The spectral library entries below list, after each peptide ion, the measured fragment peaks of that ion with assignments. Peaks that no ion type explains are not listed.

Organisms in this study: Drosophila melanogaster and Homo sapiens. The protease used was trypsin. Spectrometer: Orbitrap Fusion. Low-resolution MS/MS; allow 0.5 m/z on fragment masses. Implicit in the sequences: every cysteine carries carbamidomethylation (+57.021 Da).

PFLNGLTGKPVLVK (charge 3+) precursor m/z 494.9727
  [120.08, 100.0] "imm(F)"
  [217.15, 52.8] "a2+"
  [555.15, 50.8] "y5+"
  [246.11, 50.1] "y2+"
  [147.10, 48.3] "y1+"
  [841.42, 34.7] "y8+"
  [245.08, 28.8] "b2+"
Confidence: 99%